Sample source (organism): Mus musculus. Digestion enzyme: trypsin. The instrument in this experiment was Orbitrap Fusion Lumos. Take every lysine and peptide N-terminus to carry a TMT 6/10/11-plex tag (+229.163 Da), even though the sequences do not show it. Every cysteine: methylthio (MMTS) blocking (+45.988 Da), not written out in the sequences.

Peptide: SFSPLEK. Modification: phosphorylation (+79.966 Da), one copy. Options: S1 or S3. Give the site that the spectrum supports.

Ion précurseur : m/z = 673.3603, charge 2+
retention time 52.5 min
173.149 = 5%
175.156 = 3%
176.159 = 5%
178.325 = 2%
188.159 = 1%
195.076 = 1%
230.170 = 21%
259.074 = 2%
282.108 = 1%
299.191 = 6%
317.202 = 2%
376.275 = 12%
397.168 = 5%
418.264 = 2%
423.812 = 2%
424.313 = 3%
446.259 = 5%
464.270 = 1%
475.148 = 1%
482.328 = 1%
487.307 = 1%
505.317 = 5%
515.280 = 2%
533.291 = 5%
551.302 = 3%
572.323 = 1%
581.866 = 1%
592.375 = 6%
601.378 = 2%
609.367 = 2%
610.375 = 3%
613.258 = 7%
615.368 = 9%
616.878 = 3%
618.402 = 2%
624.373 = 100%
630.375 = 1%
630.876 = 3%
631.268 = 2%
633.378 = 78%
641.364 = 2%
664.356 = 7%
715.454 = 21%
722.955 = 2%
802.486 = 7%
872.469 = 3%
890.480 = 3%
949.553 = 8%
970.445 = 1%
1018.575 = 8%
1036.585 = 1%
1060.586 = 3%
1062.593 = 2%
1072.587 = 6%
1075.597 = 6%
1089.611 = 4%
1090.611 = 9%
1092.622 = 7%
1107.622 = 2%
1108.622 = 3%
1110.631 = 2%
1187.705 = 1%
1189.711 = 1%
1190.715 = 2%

S1 is the site: S(ph)FSPLEK. b1 at 397.168, y5 at 802.486 and y6 at 949.553 can be matched with the modification on S1, but not with it on S3.

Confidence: 99%
Peak annotations:
376.28,y1
505.32,y2
618.40,y3
715.45,y4
802.49,y5
949.55,y6
397.17,b1
631.27,b3
970.45,b6
487.31,y2-18
601.38,y3-17
446.26,b2-98
533.29,b3-98
613.26,b3-18
872.47,b6-98
624.37,p-98^2+
664.36,p-18^2+
230.17,tag ion